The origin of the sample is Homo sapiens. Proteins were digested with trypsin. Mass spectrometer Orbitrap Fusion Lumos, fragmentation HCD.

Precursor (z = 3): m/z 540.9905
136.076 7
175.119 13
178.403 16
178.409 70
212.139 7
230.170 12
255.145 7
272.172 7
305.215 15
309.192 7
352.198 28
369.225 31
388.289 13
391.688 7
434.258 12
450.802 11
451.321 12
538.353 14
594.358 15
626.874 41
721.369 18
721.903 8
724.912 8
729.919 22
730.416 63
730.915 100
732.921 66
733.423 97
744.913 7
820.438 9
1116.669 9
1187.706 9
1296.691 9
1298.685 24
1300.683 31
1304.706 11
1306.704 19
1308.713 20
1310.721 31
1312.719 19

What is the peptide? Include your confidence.
[TMTpro]-EASEVK[TMTpro]PPR (99%)

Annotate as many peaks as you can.
y1 (175.12); y2-17 (255.15); y2 (272.17); cleaved tag (305.22); y3-17 (352.20); y3 (369.23); b1 (434.26); y5^2 (450.80); y8^2 (594.36); b6^2 (626.87); b4 (721.37); b5 (820.44); y7 (1116.67); y8 (1187.71)

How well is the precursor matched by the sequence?
The m/z calculates to 540.9903, so the error is +0.3 ppm.

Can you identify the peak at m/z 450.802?
The peak at m/z 450.802 is assigned to y5^2, which represents the last 5 residues (VKPPR), charge 2+.

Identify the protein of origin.
Lysine-specific histone demethylase 1A (KDM1A, O60341), residues 464 to 472.

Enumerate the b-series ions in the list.
b1, b4, b5 and b6.